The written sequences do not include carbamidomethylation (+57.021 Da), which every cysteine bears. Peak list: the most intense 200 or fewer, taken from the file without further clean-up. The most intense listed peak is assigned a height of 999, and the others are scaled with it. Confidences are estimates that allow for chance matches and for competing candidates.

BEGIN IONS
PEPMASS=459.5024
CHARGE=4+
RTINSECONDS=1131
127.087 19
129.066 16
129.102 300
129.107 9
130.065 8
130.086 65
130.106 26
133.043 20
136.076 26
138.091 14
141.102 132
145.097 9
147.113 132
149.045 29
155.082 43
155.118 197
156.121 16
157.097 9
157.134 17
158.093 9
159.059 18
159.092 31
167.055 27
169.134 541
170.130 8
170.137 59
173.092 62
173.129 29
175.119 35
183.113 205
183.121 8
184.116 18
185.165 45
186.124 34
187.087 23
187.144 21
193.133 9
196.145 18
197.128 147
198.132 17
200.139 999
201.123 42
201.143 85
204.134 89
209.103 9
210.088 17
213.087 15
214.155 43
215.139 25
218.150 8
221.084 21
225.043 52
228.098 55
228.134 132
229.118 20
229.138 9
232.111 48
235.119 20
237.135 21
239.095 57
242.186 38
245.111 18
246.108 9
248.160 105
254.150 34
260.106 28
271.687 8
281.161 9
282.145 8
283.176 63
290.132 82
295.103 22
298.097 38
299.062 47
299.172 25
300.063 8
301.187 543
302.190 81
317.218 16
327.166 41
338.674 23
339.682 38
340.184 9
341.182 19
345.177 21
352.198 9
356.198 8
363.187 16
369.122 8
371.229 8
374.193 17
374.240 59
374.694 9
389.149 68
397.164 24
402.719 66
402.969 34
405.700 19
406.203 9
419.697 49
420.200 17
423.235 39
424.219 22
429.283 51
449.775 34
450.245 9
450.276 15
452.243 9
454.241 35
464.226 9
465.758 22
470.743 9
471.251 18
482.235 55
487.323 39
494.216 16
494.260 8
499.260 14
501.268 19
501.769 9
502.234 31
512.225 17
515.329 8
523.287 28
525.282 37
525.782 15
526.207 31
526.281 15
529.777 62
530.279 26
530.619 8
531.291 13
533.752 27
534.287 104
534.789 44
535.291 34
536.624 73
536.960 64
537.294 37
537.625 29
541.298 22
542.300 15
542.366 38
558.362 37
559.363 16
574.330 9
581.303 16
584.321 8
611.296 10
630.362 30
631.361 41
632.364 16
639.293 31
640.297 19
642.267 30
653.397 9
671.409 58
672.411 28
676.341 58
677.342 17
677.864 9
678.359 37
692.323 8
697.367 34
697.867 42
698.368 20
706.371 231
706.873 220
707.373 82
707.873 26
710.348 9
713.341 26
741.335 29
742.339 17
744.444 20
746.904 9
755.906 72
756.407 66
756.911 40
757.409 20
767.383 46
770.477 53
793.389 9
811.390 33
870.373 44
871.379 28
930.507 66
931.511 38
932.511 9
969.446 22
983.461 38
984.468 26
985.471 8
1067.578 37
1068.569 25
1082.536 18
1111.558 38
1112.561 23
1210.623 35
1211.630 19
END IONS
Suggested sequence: NIPVGSTVHCVELKPGK (confident, 99%)
Chemical formula: C80H135N23O24S
Calculated monoisotopic mass: 1833.9771 Da
Mass error: +1.8 ppm
Bonds covered: 14 of 16
Protein: Large ribosomal subunit protein uL2 (rplB, B6EPS8)
Position in protein: 134-150
Order not shown by the fragments: N1-I2, T7-V8
Peak labels: 127.087 internal PG-28, 129.102 y1-18, 130.086 y1-17, 133.043 immonium C(cam), 147.113 y1, 155.082 internal PG, 157.097 internal VG, 169.134 internal PV-28, 170.137 internal PV-28 isotope, 173.129 internal TV-28, 183.113 internal TV-18, 184.116 internal TV-18 isotope, 186.124 y2-18, 197.128 internal PV, 198.132 internal PV isotope, 200.139 a2, 201.123 internal TV, 201.143 a2 isotope, 204.134 y2, 228.098 internal GST-18, 228.134 b2, 229.118 internal VE, 229.138 b2 isotope, 232.111 internal CV-28, 237.135 internal VH, 242.186 internal LK, 246.108 internal GST, 254.150 internal PVG, 260.106 internal CV, 271.687 y5(2+), 283.176 y3-18, 298.097 internal HC, 301.187 y3, 302.190 y3 isotope, 341.182 internal PVGS, 345.177 internal VGST, 371.229 internal ELK, 389.149 internal CVE, 397.164 internal VHC, 402.719 y15(4+), 402.969 y15(4+) isotope, 423.235 y11(3+), 429.283 y4, 452.243 y12(3+), 465.758 y8(2+), 471.251 y13(3+), 502.234 internal CVEL, 525.282 y9-18(2+), 525.782 y9-18(2+) isotope, 526.207 internal HCVE, 526.281 y9-18(2+) 2nd isotope, 534.287 y9(2+), 534.789 y9(2+) isotope, 535.291 y9(2+) 2nd isotope, 536.624 y15(3+), 536.960 y15(3+) isotope, 537.294 y15(3+) 2nd isotope, 537.625 y15(3+) 3rd isotope, 541.298 internal PVGSTV, 542.300 internal PVGSTV isotope, 542.366 y5, 653.397 y6-18, 671.409 y6, 672.411 y6 isotope, 677.864 y12(2+), 697.367 y13-18(2+), 697.867 y13-18(2+) isotope, 698.368 y13-18(2+) 2nd isotope, 706.371 y13(2+), 706.873 y13(2+) isotope, 707.373 y13(2+) 2nd isotope, 707.873 y13(2+) 3rd isotope, 746.904 y14-18(2+), 755.906 y14(2+), 756.407 y14(2+) isotope, 756.911 y14(2+) 2nd isotope, 757.409 y14(2+) 3rd isotope, 770.477 y7, 930.507 y8, 931.511 y8 isotope, 932.511 y8 2nd isotope

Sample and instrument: Species sampled: Aliivibrio salmonicida LFI1238. Sample details: strain: LFI1238; medium: minimal medium with 1% beta-chitin as sole carbon source; time: mid-exponential phase. Proteins were cut into peptides with trypsin. Fragmentation by HCD; spectra measured on Q Exactive.